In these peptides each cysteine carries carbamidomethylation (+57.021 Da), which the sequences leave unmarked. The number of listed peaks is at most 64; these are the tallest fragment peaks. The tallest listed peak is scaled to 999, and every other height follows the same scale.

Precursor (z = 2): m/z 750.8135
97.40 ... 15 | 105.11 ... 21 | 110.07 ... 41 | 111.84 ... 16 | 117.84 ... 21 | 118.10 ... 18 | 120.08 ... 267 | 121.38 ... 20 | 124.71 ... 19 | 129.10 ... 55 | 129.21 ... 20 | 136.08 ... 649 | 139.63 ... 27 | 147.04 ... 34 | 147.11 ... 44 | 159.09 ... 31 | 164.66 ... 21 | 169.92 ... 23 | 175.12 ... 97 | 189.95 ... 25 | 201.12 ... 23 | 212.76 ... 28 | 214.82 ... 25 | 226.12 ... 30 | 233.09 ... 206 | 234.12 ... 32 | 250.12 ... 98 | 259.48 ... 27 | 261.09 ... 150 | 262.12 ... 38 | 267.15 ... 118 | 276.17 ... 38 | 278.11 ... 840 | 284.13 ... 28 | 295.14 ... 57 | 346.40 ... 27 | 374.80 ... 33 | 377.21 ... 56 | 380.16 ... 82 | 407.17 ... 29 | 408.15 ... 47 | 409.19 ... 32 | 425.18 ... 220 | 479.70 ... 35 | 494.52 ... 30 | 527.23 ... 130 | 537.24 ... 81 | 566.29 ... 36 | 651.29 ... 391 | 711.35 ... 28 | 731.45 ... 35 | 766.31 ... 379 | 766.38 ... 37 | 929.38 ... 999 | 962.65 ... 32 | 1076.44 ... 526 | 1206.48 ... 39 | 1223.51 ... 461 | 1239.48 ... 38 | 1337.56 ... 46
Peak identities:
120.08  imm F
136.08  imm Y
175.12  y1
234.12  NF-CO internal
250.12  a2
261.09  b2-NH3
262.12  NF internal
267.15  FF-CO internal
276.17  y2
278.11  b2
295.14  FF internal
377.21  y3
407.17  b3-H2O
408.15  b3-NH3
409.19  NFF internal
425.18  b3
537.24  y4
651.29  y5
766.31  y6
929.38  y7
1076.44  y8
1206.48  y9-NH3
1223.51  y9
1337.56  y10
Rank 1: YNFFYDNCTTR (99%)
Monoisotopic mass: 1499.6140 Da
Matched intensity: 81%
Order not fixed by the main ion series: none

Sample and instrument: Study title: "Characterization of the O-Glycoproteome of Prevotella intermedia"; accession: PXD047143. This sample is of Prevotella intermedia ATCC 25611 = DSM 20706 origin. Conditions of this sample: strain: ATCC 25611. Proteins were proteolysed with trypsin. These spectra were measured on Orbitrap Fusion Lumos.